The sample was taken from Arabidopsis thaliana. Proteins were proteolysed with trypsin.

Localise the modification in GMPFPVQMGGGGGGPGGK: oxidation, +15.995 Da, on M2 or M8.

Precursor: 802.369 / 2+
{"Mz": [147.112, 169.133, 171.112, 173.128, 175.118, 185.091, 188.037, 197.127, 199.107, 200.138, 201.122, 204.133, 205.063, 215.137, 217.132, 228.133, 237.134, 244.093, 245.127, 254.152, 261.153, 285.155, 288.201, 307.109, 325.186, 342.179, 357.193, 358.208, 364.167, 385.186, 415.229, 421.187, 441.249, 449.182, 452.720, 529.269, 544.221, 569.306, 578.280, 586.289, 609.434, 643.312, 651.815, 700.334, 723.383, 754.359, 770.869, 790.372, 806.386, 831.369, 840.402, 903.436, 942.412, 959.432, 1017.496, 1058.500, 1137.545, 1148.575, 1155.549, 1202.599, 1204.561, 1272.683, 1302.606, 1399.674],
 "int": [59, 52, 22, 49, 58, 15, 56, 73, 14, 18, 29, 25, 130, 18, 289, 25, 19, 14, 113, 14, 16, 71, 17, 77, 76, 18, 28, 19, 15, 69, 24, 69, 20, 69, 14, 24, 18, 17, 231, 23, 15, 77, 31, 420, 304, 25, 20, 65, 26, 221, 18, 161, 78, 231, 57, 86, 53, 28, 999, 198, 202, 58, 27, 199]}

The modification resides on M2; written in full, GM(ox)PFPVQMGGGGGGPGGK. The ions y14^2+ at 578.280, y12 at 959.432 and y14 at 1155.549 fit M2 and not M8.

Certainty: almost certain, 99%
Assignments:
147.112	y1
169.133	int PV-28
197.127	int PV
200.138	int VQ-28
204.133	y2
205.063	b2
217.132	int PF-28
228.133	int VQ
245.127	int PF
261.153	y3
325.186	int PVQ
342.179	int PFP
358.208	y4
385.186	b4-64
415.229	y5
421.187	a4
441.249	int PFPV
449.182	b4
529.269	y7
569.306	int PFPVQ
578.280	y14^2+
586.289	y8
643.312	y9
651.815	y15^2+
700.334	y10
831.369	y11
840.402	b8-64
942.412	y12-17
959.432	y12
1058.500	y13
1155.549	y14
1302.606	y15
1399.674	y16